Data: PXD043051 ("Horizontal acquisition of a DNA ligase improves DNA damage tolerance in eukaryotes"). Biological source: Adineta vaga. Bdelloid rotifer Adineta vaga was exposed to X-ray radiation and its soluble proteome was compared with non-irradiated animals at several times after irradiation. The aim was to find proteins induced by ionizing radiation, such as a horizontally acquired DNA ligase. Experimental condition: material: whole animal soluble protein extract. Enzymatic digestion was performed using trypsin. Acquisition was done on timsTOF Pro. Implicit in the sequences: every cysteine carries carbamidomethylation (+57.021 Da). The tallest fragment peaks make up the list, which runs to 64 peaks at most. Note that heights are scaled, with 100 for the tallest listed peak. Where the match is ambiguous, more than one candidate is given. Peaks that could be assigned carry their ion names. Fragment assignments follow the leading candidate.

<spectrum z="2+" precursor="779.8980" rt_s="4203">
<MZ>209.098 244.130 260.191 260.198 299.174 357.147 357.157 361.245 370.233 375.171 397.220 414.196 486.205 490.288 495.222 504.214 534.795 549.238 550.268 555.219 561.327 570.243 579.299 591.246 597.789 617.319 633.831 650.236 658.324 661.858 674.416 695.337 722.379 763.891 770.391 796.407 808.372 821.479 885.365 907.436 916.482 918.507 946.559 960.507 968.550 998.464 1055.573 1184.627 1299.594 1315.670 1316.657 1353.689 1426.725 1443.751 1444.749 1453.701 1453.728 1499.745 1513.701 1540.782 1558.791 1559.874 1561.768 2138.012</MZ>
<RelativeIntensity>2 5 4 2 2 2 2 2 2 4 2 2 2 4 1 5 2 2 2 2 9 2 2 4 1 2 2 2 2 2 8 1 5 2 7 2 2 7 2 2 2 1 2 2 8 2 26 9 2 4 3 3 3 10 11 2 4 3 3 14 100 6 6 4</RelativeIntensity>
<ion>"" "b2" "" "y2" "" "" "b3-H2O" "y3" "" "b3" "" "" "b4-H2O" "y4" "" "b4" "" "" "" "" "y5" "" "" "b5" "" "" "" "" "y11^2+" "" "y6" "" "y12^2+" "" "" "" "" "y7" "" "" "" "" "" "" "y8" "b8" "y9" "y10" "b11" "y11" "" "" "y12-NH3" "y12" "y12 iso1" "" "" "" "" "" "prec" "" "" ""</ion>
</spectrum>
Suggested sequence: DKMESFFLAETLK (99%)
Mods: none | Chemical formula: C71H111N15O22S | Mass error: +4.2 ppm | Intensity explained: 69% | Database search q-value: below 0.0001 | Order not shown by the fragments: L12-K13